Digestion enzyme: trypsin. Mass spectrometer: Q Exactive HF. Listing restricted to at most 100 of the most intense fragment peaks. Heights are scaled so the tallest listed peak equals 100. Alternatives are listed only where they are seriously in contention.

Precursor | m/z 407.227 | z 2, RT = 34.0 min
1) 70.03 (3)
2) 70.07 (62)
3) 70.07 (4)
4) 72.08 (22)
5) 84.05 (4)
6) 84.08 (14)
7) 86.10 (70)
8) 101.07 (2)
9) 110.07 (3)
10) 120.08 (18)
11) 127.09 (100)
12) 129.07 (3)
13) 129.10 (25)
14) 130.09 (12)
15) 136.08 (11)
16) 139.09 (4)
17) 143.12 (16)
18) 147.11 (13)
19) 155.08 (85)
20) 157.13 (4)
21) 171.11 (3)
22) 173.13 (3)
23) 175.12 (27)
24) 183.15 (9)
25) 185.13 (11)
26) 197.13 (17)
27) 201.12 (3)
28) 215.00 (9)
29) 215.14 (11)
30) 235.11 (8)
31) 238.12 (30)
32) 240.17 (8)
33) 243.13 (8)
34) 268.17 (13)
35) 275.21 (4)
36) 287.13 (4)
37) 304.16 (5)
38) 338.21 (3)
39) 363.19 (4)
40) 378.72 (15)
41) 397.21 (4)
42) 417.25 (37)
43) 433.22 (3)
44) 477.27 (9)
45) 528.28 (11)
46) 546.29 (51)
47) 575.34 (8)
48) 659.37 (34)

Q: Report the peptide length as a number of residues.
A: The peptide is 7 residues long.

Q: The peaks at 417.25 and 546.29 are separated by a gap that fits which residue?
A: The peaks are 129.04 apart, matching glutamine (Q) with deamidation with residue mass 129.04.

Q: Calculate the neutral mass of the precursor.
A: Applying (m/z − 1.00728) × 2 yields 812.439 Da.

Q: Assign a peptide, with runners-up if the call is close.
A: GPLQ[+0.9840]LER (0.99)

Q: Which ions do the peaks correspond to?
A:
y1: 175.12
y2: 304.16
y3: 417.25
y4: 546.29
y5: 659.37
y6^2: 378.72
b2: 155.08
b3: 268.17
b4: 397.21
y2-NH3: 287.13
y4-H2O: 528.28
a2: 127.09
a3: 240.17
int. LQ[+0.9840]-CO: 215.14
int. LQ[+0.9840]: 243.13
P immonium: 70.07
E-H2O immonium: 84.05
L/I immonium: 86.10